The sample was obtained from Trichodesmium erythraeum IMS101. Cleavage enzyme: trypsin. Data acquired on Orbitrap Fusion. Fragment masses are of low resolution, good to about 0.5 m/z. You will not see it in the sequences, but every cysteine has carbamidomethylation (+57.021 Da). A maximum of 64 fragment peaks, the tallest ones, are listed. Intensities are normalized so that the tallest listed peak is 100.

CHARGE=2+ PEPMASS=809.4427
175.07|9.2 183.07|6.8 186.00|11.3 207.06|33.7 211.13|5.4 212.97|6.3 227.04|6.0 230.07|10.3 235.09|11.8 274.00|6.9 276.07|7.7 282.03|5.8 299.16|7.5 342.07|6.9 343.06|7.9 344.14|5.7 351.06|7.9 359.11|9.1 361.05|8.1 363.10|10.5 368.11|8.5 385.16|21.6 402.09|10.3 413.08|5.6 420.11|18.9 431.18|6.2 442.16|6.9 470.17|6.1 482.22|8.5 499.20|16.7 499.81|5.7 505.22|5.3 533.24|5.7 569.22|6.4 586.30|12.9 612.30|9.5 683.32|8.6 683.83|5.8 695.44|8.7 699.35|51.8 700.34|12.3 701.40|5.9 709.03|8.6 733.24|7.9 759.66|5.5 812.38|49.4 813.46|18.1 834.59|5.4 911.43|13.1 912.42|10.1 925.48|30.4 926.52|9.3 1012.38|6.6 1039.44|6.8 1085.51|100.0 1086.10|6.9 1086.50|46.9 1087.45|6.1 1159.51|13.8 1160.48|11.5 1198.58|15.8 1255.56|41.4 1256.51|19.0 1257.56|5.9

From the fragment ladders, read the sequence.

The precursor appears at m/z 809.4427 with charge 2+; its neutral mass is 1616.871 Da.

The y-ion series, read from the C-terminus, with a start of 19.018 (water plus a proton):
y1 175.07: +156.05 = R
y3 385.16: +210.09 = a gap that may be L/I + P (this step gives no order)
y4 499.20: +114.04 = N
y5 612.30: +113.10 = L/I
y6 699.35: +87.05 = S
y7 812.38: +113.03 = L/I
y8 925.48: +113.10 = L/I
y9 1085.51: +160.03 = C(+57.02)
y10 1198.58: +113.07 = L/I
y11 1255.56: +56.98 = G
The last y ion falls 362.32 short of MH+, which corresponds to a gap that this step does not resolve

b ions read from the N-terminal end; the starting point is a proton (1.007):
b2 235.09: +234.08 = a gap that may be A + Y, or F + S, or H + P, or M(+15.99) + S (this step gives no order)
b3 363.10: +128.01 = K/Q
b4 420.11: +57.01 = G
b5 533.24: +113.13 = L/I

Result: (234.08 Da)(K/Q)GLCLLSLN(210.09 Da)R, incomplete where a mass is shown. I and L are not distinguished.

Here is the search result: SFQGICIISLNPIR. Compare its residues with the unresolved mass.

The gap of 234.08 is SF, calculated 234.100.
The gap of 210.09 is PI, calculated 210.137.
Calculated mass 1616.871 Da; observed 1616.871 Da.

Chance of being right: 99%
What each peak is: y9 = 1085.51; y6 = 699.35; y7 = 812.38; y11 = 1255.56; a2 = 207.06; y8 = 925.48; y3 = 385.16; y11 iso1 = 1256.51; b4 = 420.11; y7 iso1 = 813.46; y4 = 499.20; y10 = 1198.58; y6 iso1 = 700.34; b2 = 235.09; b3 = 363.10; b4-H2O = 402.09; y5 = 612.30; y8 iso1 = 926.52; y1 = 175.07; y12-H2O 2+ = 683.32; y4-NH3 = 482.22; y3-NH3 = 368.11; b5 = 533.24; a5 = 505.22